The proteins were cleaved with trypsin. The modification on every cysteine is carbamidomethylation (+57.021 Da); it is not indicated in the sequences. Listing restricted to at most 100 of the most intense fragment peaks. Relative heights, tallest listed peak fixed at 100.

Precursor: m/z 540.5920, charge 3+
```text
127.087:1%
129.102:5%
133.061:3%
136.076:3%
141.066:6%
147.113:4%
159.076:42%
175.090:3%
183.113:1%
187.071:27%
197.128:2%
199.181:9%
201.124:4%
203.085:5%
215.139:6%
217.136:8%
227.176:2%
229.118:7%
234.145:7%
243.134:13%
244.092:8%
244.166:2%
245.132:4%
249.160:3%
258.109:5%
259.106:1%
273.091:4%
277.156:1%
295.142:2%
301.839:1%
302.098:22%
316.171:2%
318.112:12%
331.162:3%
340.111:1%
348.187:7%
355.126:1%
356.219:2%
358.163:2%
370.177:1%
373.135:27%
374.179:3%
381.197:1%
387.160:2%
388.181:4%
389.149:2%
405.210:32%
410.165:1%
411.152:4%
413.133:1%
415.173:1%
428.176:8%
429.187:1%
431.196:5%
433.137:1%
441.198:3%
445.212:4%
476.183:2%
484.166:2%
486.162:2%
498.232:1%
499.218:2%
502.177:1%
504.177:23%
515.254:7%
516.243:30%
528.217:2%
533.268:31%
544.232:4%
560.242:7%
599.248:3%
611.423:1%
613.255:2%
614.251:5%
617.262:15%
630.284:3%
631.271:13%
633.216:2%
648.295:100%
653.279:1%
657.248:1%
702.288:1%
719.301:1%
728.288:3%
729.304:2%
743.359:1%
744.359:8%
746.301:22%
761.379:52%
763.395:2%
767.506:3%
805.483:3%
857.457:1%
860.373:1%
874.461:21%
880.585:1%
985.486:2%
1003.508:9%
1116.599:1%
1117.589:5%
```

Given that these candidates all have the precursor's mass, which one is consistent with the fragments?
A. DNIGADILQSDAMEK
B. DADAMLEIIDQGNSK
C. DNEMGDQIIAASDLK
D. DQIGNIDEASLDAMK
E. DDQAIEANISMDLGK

B fits best. Matching the b and y ions to the spectrum gives 1 for A, 17 for B, 1 for C, 2 for D and 2 for E.

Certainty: confident
Ion assignments: 129.10 [y1-H2O]; 147.11 [y1]; 159.08 [a2]; 175.09 [internal-AM-CO]; 187.07 [b2]; 199.18 [internal-II-CO]; 201.12 [internal-ID-CO]; 203.09 [internal-AM]; 215.14 [internal-LE-CO]; 217.14 [internal-ML-CO]; 227.18 [internal-II]; 229.12 [internal-ID]; 234.15 [y2]; 243.13 [internal-LE]; 244.09 [internal-DQ]; 245.13 [internal-ML]; 258.11 [internal-ADA]; 259.11 [internal-GNS]; 302.10 [b3]; 316.17 [internal-AML]; 318.11 [internal-DAM]; 331.16 [y3-NH3]; 348.19 [y3]; 355.13 [b4-H2O]; 356.22 [internal-LEI]; 373.14 [b4]; 381.20 [y7^2]; 387.16 [internal-QGNS]; 388.18 [y4-NH3]; 389.15 [internal-ADAM]; 405.21 [y4]; 431.20 [internal-DAML]; 445.21 [internal-AMLE]; 476.18 [a5]; 486.16 [b5-H2O]; 504.18 [b5]; 515.25 [y5-H2O]; 516.24 [y5-NH3]; 533.27 [y5]; 599.25 [b6-H2O]; 617.26 [b6]; 630.28 [y6-H2O]; 631.27 [y6-NH3]; 648.30 [y6]; 728.29 [b7-H2O]; 744.36 [y7-NH3]; 746.30 [b7]; 761.38 [y7]; 874.46 [y8]; 985.49 [y9-H2O]; 1003.51 [y9]; 1116.60 [y10]